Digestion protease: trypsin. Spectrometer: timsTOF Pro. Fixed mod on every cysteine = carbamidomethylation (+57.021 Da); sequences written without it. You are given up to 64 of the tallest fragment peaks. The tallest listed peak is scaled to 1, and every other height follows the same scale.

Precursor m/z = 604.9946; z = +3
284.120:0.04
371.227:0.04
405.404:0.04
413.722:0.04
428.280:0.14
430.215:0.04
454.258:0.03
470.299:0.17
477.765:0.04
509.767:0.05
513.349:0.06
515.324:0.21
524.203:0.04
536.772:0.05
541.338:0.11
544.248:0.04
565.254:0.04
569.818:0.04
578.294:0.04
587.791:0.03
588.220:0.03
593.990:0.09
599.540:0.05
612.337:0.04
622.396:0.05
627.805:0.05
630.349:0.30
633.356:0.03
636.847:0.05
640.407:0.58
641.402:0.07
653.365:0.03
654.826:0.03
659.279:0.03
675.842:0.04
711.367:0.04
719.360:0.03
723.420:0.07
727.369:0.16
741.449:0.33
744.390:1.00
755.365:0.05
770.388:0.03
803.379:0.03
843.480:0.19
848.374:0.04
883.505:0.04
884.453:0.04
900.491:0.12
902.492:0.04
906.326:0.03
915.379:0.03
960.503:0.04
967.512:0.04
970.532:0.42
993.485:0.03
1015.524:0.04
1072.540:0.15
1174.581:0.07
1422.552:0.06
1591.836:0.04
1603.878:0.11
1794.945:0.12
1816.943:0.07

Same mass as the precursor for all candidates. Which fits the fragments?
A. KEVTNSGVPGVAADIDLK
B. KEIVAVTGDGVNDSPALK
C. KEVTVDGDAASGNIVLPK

KEIVAVTGDGVNDSPALK, choice B. How many b and y ions match? 0 for A, 14 for B and 0 for C.

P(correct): 99%
Assigned peaks: b3 (371.227), y8-NH3²⁺ (413.722), y4 (428.280), b4 (470.299), y5 (515.324), y11²⁺ (536.772), b5 (541.338), y12-H2O²⁺ (578.294), y6-H2O (612.337), b6-H2O (622.396), y6 (630.349), b6 (640.407), y7-NH3 (727.369), b7 (741.449), y7 (744.390), y9 (900.491), b10 (970.532), y10 (1015.524), y11 (1072.540)